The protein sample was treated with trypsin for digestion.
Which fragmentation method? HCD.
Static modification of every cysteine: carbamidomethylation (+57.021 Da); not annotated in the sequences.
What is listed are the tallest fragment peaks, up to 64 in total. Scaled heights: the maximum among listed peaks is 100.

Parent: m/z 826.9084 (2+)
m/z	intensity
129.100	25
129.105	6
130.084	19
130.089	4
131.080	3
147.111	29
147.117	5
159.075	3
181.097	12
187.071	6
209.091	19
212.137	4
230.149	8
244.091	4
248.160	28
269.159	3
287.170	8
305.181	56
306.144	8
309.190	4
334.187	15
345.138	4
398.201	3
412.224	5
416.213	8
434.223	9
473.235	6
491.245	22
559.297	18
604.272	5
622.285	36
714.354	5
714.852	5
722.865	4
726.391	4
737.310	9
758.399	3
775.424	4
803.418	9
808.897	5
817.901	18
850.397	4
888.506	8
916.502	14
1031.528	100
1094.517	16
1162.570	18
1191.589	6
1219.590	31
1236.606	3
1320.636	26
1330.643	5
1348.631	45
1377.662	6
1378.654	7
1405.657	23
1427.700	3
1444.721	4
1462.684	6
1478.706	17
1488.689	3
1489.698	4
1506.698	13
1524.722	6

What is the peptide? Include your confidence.
(pyro)-QPPPRPFLDMGEGTK
ID confidence: 0.99

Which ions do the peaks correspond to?
y1-H2O: 129.100
y1-NH3: 130.084
internal-GT-CO: 131.080
y1: 147.111
internal-GT: 159.075
a2: 181.097
internal-GE: 187.071
b2: 209.091
y2-H2O: 230.149
internal-GEG: 244.091
y2: 248.160
y3-H2O: 287.170
y3: 305.181
b3: 306.144
internal-GEGT: 345.138
y4-H2O: 416.213
y4: 434.223
y5-H2O: 473.235
y5: 491.245
b5: 559.297
y6-H2O: 604.272
y6: 622.285
y13-NH3^2: 714.354
y13-NH3^2 M+1: 714.852
y13^2: 722.865
internal-PRPFLD: 726.391
y7: 737.310
a7: 775.424
b7: 803.418
precursor-H2O^2: 817.901
y8: 850.397
a8: 888.506
b8: 916.502
b9: 1031.528
y10: 1094.517
b10: 1162.570
a11: 1191.589
b11: 1219.590
a12: 1320.636
b12: 1348.631
a13: 1377.662
a13 M+1: 1378.654
b13: 1405.657
y13-NH3: 1427.700
y13: 1444.721
a14: 1478.706
b14-H2O: 1488.689
b14-H2O M+1: 1489.698
b14: 1506.698

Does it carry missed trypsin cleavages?
The peptide contains none.

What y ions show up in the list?
y1, y2, y3, y4, y5, y6, y7, y8, y10 and y13.

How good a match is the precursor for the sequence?
Theoretical m/z 826.9087; mass error -0.4 ppm.

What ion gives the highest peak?
mz=1031.528; ion=b9; description=the first 9 residues (QPPPRPFLD), charge 1+